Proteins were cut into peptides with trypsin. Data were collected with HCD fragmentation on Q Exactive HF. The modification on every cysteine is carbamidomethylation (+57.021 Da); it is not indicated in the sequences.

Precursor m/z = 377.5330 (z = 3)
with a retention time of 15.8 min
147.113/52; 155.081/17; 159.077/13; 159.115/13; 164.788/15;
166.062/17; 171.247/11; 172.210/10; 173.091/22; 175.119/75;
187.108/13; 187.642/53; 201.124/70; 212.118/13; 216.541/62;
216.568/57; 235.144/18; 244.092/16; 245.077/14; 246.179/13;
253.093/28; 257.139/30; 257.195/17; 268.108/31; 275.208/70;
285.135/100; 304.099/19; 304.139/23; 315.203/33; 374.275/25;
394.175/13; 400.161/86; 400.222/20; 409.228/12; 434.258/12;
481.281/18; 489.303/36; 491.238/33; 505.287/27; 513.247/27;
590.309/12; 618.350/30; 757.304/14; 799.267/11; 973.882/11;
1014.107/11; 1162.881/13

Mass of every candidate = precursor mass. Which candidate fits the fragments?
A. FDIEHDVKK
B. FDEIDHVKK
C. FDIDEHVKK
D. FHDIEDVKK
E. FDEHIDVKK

FHDIEDVKK, choice D.

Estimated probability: 0.99
Labelled peaks: 147.11 [y1], 275.21 [y2], 374.28 [y3], 187.64 [y3^2], 489.30 [y4], 618.35 [y5], 285.14 [b2], 400.16 [b3], 513.25 [b4], 257.20 [y2-H2O], 257.14 [a2]